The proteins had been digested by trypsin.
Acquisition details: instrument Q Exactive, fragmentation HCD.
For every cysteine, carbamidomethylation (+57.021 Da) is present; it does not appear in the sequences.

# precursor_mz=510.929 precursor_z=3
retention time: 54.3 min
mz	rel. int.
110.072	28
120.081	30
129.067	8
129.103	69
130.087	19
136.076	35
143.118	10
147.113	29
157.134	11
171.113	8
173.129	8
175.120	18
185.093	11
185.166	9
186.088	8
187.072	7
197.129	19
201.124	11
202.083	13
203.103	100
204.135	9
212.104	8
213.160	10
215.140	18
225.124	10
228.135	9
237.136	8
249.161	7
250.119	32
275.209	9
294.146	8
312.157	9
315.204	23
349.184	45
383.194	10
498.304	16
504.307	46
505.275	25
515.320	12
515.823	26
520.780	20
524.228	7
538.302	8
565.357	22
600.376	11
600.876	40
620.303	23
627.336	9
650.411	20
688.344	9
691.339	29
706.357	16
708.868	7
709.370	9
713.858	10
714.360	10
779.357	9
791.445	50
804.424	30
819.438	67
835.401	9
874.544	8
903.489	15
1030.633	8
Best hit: NYNVHVLADGVSSR
Match probability: 0.99
Chemical formula: C65H103N21O22
Theoretical neutral mass: 1529.7587 Da
Matched intensity: 26%
Cleavages seen: 10 of 13
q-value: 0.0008
Observed mass: 1529.765 Da
Matched peaks: 175.120 y1; 349.184 y3; 505.275 y5; 620.303 y6; 691.339 y7; 804.424 y8; 903.489 y9; 520.780 y10^2; 627.336 y12^2; 708.868 y13^2; 250.119 a2; 110.072 immonium H; 136.076 immonium Y; 709.370 y13^2+i